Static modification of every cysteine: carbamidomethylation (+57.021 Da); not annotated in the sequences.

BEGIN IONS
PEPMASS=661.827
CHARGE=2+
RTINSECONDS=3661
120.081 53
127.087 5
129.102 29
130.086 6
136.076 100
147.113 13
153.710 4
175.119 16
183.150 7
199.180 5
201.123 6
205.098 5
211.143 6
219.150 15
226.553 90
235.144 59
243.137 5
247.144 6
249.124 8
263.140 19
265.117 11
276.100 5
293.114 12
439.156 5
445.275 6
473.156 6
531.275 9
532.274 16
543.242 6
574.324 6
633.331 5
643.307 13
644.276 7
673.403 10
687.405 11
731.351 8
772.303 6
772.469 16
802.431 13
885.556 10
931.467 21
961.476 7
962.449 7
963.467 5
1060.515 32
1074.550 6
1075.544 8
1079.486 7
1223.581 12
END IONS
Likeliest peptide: VYEEDLENALK 99%
Monoisotopic mass: 1321.6402 Da | Bonds covered: 8 of 10 | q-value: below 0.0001
Peak assignments:
136.076,imm(Y)
235.144,a2
1060.515,y9
129.102,y1-H2O
931.467,y8
263.140,b2
147.113,y1
802.431,y7
1223.581,y10
687.405,y6
130.086,y1-NH3
574.324,y5
445.275,y4

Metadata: Taxon: Fervidobacterium pennivorans DSM 9078. The sample: strain: DSM 9078; genome: CP003260. Peptides were produced with trypsin as the protease. Spectra were acquired on Orbitrap Exploris 480.